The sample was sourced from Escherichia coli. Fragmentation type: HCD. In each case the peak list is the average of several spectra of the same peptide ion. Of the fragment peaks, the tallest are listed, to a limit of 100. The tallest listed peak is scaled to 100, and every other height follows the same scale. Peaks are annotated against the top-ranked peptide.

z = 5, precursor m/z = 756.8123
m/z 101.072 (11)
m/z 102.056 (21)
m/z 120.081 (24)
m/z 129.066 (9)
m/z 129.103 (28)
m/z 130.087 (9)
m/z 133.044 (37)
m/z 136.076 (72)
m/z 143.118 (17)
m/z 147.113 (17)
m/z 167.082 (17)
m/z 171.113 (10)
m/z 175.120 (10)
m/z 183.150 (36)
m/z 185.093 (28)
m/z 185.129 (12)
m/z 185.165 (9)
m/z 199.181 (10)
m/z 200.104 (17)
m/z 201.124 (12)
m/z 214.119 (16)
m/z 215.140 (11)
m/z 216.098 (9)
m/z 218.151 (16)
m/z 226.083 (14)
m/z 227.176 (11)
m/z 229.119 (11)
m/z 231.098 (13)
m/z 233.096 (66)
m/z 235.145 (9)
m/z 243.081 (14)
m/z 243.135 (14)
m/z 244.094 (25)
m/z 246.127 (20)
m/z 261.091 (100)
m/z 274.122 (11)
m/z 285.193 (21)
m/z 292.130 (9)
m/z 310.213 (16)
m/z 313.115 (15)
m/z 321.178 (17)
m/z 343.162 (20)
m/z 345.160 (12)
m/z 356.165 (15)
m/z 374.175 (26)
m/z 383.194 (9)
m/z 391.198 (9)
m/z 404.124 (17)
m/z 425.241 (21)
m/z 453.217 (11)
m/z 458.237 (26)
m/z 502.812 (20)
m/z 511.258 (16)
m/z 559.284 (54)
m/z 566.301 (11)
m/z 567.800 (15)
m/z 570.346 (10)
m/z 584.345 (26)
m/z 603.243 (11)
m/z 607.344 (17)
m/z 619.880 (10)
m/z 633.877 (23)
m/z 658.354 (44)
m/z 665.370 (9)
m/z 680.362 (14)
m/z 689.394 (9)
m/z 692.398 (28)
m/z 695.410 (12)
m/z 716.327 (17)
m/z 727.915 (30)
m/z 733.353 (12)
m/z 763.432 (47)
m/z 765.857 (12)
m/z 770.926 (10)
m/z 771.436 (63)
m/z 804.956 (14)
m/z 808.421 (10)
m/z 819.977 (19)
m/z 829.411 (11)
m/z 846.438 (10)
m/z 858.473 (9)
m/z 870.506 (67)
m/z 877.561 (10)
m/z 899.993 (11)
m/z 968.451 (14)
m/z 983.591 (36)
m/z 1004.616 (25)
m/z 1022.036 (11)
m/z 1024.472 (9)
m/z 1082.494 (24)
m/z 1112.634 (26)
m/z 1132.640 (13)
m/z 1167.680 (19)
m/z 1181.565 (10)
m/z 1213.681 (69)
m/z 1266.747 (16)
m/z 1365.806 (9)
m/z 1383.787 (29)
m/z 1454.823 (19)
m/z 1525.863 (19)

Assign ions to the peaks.
147.113 = y1 +K, 321.178 = y3 +SS, 458.237 = y4 +H, 559.284 = y5 +T, 658.354 = y6 +V, 771.436 = y7 +L, 870.506 = y8 +V, 983.591 = y9 +I, 1112.634 = y10 +E, 1213.681 = y11 +T, 607.344 = y11^2, 1383.787 = y13 +GI, 692.398 = y13^2, 1454.823 = y14 +A, 727.915 = y14^2, 1525.863 = y15 +A, 763.432 = y15^2, 819.977 = y16^2 +I, 899.993 = y17^2 +C[Carbamidomethyl], 261.091 = b2 +EM, 374.175 = b3 +L, 689.394 = b12^2, 770.926 = b13^2 +Y, 129.103 = y1-H2O, 130.087 = y1-NH3, 243.081 = b2-H2O, 356.165 = b3-H2O, 453.217 = b4-H2O, 566.301 = b5-H2O, 665.370 = b6-H2O, 102.056 = a1, 233.096 = a2, 129.066 = AG internal, 143.118 = GI-CO internal, 171.113 = GI internal, 185.129 = IA internal, 199.181 = LI-CO internal, 200.104 = AAG internal, 201.124 = VT internal, 214.119 = VN internal, 215.140 = IT internal, 216.098 = NE-CO internal, 226.083 = NE-H2O internal, 227.176 = LI internal, 231.098 = TE internal, 243.135 = EI internal, 244.094 = NE internal, 246.127 = C[Carbamidomethyl]I-CO internal, 274.122 = C[Carbamidomethyl]I internal, 292.130 = QY internal, 310.213 = PLV internal, 343.162 = VNE internal, 345.160 = C[Carbamidomethyl]IA internal, 391.198 = QYV internal, 404.124 = NEC[Carbamidomethyl] internal, 425.241 = PLVD internal, 101.072 = imm(Q), 133.044 = imm(C(cam)), 136.076 = imm(Y)

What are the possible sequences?
1. EMLPLVDKPLIQYVVNEC[Carbamidomethyl]IAAGITEIVLVTHSSK	very high

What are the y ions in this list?
y1, y3, y4, y5, y6, y7, y8, y9, y10, y11, y13, y14, y15, y16 and y17.